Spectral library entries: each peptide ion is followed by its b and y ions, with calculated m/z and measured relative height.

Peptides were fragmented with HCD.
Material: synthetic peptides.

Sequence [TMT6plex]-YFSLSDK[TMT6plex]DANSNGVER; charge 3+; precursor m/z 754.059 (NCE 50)
175.12=100 <y1>
304.16=9 <y2>
393.23=72 <b1>
403.23=2 <y3>
460.25=15 <y4>
540.30=35 <b2>
574.29=7 <y5>
627.33=38 <b3>
650.37=1 <b7++>
661.33=8 <y6>
707.88=8 <b8++>
740.42=8 <b4>
743.40=2 <b9++>
775.37=4 <y7>
800.42=2 <b10++>
827.45=4 <b5>
846.41=27 <y8>
942.48=11 <b6>
961.43=3 <y9>

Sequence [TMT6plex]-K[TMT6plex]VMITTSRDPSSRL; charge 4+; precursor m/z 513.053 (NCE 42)
132.10=5 <y1>
280.16=6 <y5++>
288.20=2 <y2>
294.22=25 <b1++>
343.75=29 <b2++>
375.24=4 <y3>
409.27=59 <b3++>
459.29=9 <b8+++>
462.27=12 <y4>
465.81=25 <b4++>
497.63=35 <b9+++>
516.34=21 <b5++>
558.99=3 <b11+++>
559.32=100 <y5>
566.86=9 <b6++>
587.43=3 <b1>
588.00=8 <b12+++>
610.38=7 <b7++>
616.83=2 <y11++>
674.35=6 <y6>
682.35=3 <y12++>
686.50=2 <b2>
731.89=2 <y13++>
817.54=2 <b3>

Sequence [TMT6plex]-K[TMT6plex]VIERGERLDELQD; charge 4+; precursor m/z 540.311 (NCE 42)
134.04=32 <y1>
262.10=4 <y2>
294.22=13 <b1++>
343.75=17 <b2++>
362.25=6 <b5+++>
400.29=14 <b3++>
424.27=10 <b7+++>
464.82=14 <b4++>
476.30=14 <b8+++>
514.00=10 <b9+++>
542.87=1 <b5++>
552.34=100 <b10+++>
587.43=3 <b1>
595.35=26 <b11+++>
633.05=6 <b12+++>
635.90=8 <b7++>
828.00=3 <b10++>

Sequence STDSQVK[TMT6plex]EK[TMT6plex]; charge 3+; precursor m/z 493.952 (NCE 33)
189.09=20 <b2>
304.11=9 <b3>
376.28=22 <y1>
431.79=87 <y3++>
481.33=71 <y4++>
505.32=23 <y2>
545.36=37 <y5++>
588.87=63 <y6++>
646.38=100 <y7++>

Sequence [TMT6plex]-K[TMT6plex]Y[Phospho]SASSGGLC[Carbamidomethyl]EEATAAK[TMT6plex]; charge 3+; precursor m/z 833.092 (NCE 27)
376.28=33 <y1>
447.31=44 <y2>
494.77=8 <b4++>
518.35=49 <y3>
538.28=7 <b5++>
581.80=8 <b6++>
610.31=7 <b7++>
619.40=62 <y4>
638.82=15 <b8++>
690.43=43 <y5>
695.36=63 <b9++>
755.37=6 <y13++>
775.38=51 <b10++>
819.48=31 <y6>
839.90=61 <b11++>
904.42=100 <b12++>
939.94=86 <b13++>
948.52=22 <y7>
990.46=19 <b14++>
1025.98=30 <b15++>
1061.50=23 <b16++>
1108.55=24 <y8>
1389.72=8 <b9>

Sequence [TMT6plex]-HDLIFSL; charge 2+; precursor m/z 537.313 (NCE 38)
110.07=14 <Imm-H>
132.10=15 <y1>
219.13=32 <y2>
354.72=4 <b4++>
366.20=2 <y3>
367.23=8 <b1>
482.26=62 <b2>
595.34=100 <b3>
708.42=49 <b4>
855.49=7 <b5>
942.52=2 <b6>